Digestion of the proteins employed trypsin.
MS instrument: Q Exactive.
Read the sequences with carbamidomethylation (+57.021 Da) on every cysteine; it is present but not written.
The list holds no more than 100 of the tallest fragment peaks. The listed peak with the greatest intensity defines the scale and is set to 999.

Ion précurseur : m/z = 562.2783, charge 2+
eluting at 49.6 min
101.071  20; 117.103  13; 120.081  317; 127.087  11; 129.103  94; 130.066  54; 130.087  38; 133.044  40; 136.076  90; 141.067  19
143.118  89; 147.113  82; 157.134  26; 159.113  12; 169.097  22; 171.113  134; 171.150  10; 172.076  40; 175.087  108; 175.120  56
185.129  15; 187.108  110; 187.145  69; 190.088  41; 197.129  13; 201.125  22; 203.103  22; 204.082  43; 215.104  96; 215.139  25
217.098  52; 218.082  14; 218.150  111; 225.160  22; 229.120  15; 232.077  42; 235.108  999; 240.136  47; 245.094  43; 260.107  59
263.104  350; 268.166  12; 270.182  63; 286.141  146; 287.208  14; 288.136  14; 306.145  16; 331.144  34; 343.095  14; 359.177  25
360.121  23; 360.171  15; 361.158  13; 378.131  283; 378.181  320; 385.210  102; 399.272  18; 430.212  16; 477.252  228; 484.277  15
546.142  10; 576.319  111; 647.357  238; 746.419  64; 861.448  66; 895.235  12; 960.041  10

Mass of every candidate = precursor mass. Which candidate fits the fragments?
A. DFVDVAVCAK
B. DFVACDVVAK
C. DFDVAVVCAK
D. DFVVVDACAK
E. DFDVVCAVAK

C, peptide DFDVAVVCAK.

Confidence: confident, 99%
Matched peaks:
m/z 147.113: y1
m/z 218.150: y2
m/z 378.181: y3
m/z 477.252: y4
m/z 576.319: y5
m/z 647.357: y6
m/z 746.419: y7
m/z 861.448: y8
m/z 263.104: b2
m/z 378.131: b3
m/z 129.103: y1-H2O
m/z 130.087: y1-NH3
m/z 201.125: y2-NH3
m/z 360.171: y3-H2O
m/z 361.158: y3-NH3
m/z 245.094: b2-H2O
m/z 360.121: b3-H2O
m/z 235.108: a2
m/z 143.118: int. VA-CO
m/z 171.113: int. VA
m/z 187.108: int. DV-CO
m/z 204.082: int. CA-CO
m/z 215.104: int. DV
m/z 232.077: int. CA
m/z 260.107: int. VC
m/z 270.182: int. VAV
m/z 286.141: int. DVA
m/z 331.144: int. VCA
m/z 359.177: int. VVC
m/z 385.210: int. DVAV
m/z 430.212: int. AVVC
m/z 120.081: immonium F
m/z 133.044: immonium C(cam)